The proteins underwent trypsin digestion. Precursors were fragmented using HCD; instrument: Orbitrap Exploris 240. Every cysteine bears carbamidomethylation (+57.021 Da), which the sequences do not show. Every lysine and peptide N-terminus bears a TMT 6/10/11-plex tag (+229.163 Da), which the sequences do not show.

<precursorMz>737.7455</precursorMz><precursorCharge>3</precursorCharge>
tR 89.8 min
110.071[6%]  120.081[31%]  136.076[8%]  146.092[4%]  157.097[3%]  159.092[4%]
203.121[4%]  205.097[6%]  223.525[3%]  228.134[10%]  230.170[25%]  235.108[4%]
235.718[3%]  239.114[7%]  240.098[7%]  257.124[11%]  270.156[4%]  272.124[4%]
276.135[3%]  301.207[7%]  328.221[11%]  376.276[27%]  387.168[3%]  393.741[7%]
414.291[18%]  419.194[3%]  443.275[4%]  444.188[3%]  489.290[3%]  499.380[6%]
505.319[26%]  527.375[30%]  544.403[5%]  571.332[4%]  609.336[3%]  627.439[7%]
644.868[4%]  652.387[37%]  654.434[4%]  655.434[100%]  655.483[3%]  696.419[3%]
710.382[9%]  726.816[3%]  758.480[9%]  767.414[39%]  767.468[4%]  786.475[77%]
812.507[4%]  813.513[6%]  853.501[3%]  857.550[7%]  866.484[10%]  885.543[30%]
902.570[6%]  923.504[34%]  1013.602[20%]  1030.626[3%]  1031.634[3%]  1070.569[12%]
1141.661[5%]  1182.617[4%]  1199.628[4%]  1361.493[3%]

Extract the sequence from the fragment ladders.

In neutral form, the 3+ precursor at m/z 737.7455 has a mass of 2210.215 Da.

y series, reading in from the C-terminus, initial value water plus a proton (19.018):
y1 376.276: +357.258 = K(+229.16)
y2 505.319: +129.043 = E
y3 652.387: +147.068 = F
y4 767.414: +115.027 = D
y5 866.484: +99.070 = V
y6 923.504: +57.020 = G
y7 1070.569: +147.065 = F
The last y ion falls 1140.65 short of MH+, which corresponds to a gap (residues unknown)

The b ladder begins at 1.007 (a proton) and is read from the N-terminus:
b1 301.207: +300.200 = A with the terminal +229.16
b2 414.291: +113.084 = L/I
b3 527.375: +113.084 = L/I
b4 655.434: +128.059 = Q
b5 786.475: +131.041 = M
b6 885.543: +99.068 = V
b7 1013.602: +128.059 = Q
b8 1141.661: +128.059 = Q

The spectrum matches ALLQMVQQFGVDFEK, whose calculated mass is 2210.218 Da. The ladders do not distinguish L from I.

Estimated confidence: near certain
Peak identities:
- 120.081: F immonium
- 157.097: int(GV)
- 205.097: int(FG)
- 228.134: int(VQ)
- 230.170: intact tag
- 257.124: int(QQ)
- 272.124: int(GVD)
- 276.135: int(QF)
- 301.207: b1
- 376.276: y1
- 414.291: b2
- 419.194: int(FGVD)
- 499.380: a3
- 505.319: y2
- 527.375: b3
- 627.439: a4
- 652.387: y3
- 655.434: b4
- 758.480: a5
- 767.414: y4
- 786.475: b5
- 857.550: a6
- 866.484: y5
- 885.543: b6
- 923.504: y6
- 1013.602: b7
- 1070.569: y7
- 1141.661: b8